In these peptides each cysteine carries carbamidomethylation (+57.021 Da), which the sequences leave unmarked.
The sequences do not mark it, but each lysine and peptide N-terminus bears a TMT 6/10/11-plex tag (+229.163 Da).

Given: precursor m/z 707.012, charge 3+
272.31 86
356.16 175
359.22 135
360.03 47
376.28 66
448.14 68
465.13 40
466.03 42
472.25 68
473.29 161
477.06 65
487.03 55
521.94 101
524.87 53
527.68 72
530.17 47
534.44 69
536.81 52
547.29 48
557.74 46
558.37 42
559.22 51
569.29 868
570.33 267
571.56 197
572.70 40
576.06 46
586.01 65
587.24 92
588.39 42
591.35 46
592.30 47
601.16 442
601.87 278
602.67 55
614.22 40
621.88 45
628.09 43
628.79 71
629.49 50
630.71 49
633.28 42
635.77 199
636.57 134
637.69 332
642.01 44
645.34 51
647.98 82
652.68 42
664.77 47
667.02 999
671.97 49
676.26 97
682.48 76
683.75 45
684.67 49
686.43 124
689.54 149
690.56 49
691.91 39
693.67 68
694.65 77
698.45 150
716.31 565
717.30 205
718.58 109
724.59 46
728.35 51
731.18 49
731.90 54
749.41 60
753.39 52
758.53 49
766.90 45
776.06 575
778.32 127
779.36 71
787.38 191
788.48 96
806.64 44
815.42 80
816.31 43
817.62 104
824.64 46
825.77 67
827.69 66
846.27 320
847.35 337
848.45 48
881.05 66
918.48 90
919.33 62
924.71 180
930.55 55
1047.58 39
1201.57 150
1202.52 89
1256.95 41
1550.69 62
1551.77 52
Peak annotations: [(272.31, "y2"), (359.22, "y3"), (360.03, "y3 iso1"), (448.14, "b2"), (472.25, "y4"), (569.29, "y5"), (570.33, "y5 iso1"), (601.16, "b8^2+"), (637.69, "y11^2+"), (667.02, "b9^2+"), (698.45, "y6-H2O"), (716.31, "y6"), (717.30, "y6 iso1"), (731.18, "b4"), (776.06, "b11^2+"), (787.38, "y7"), (788.48, "y7 iso1"), (815.42, "b12-H2O^2+"), (846.27, "b5"), (881.05, "b13^2+"), (918.48, "y8"), (919.33, "y8 iso1"), (924.71, "b14^2+"), (1047.58, "y9"), (1201.57, "b8"), (1202.52, "b8 iso1"), (1550.69, "b11"), (1551.77, "b11 iso1")]
Candidates, best first:
- SMPWDPEEMAFPLSPR - 99%
Monoisotopic mass: 2118.0117 Da; Explained intensity: 54%; Cleavages seen: 11 of 15; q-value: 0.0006; Source protein: Uncharacterized protein (PAPYR_4938, A0ABQ8ULL4); Organism: Paratrimastix pyriformis; Observed mass: 2118.014 Da

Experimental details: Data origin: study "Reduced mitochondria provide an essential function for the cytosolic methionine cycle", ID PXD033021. Derived from Paratrimastix pyriformis. Experimental condition: material: cells; tmt channels: differential centrifugation subcellular fractions (LOPIT). Digestion of the proteins employed trypsin. Which instrument and fragmentation? Orbitrap Fusion and CID. Low-resolution MS/MS; allow 0.5 m/z on fragment masses.